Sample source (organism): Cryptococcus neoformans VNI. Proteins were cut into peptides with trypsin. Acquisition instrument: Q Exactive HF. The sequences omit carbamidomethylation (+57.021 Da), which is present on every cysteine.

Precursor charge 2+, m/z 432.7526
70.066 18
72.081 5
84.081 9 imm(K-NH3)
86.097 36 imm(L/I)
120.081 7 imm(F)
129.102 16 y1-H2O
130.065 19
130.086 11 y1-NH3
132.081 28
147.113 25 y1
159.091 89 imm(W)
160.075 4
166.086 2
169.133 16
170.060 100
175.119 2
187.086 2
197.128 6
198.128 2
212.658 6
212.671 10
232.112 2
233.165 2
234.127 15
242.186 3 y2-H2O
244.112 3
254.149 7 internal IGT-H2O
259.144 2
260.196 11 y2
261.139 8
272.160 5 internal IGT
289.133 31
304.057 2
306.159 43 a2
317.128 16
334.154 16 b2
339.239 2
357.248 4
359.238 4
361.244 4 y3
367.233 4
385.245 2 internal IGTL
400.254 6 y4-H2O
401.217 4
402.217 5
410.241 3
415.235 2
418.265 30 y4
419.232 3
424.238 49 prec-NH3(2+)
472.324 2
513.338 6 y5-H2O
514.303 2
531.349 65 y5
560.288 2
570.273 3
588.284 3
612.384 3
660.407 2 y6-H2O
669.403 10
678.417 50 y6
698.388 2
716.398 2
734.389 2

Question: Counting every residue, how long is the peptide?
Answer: It has 7 residues.

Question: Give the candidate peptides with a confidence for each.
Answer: {"WFIGTLK": "99%"}

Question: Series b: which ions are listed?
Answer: b2.